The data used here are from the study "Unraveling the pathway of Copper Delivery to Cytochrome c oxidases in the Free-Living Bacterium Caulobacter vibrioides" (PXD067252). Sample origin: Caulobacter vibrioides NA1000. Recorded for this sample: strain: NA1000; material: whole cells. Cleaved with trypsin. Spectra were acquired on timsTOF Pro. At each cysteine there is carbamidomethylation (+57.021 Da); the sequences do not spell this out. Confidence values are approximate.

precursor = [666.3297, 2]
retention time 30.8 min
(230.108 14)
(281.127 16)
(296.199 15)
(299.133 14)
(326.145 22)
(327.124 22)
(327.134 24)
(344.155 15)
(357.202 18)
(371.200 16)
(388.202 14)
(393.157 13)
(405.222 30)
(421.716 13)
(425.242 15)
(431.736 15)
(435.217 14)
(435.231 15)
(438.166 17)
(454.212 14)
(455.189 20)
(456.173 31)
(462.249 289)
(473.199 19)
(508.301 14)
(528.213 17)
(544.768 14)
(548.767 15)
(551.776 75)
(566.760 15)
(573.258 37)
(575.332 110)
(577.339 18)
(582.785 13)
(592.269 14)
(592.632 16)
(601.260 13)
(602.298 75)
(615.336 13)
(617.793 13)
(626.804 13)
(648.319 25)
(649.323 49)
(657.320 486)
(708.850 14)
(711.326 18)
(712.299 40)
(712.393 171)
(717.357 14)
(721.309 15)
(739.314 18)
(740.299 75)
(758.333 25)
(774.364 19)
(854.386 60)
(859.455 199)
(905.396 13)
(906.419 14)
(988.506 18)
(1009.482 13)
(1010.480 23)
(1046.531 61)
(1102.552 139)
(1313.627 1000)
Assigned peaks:
- y3, 405.22
- y4, 462.25
- y5, 575.33
- y6, 712.39
- y7, 859.46
- y8, 988.51
- y10, 1102.55
- y10++, 551.78
- y11++, 602.30
- b4, 344.16
- b5, 473.20
- y3-NH3, 388.20
- y7-NH3++, 421.72
- b4-H2O, 326.15
- b4-NH3, 327.13
- b5-H2O, 455.19
- b5-NH3, 456.17
- b7-H2O, 739.31
- b7-NH3, 740.30
- b10-NH3, 1009.48
- p-H2O++, 657.32
First choice: QTGGEFHIGVMR
Reliability: almost certain, 99%
Competing matches: none in contention
Mods: none; Mass error: -0.3 ppm; Share of listed intensity explained: 50%; From protein: Tol-Pal system protein TolB (tolB, Q9A3H4)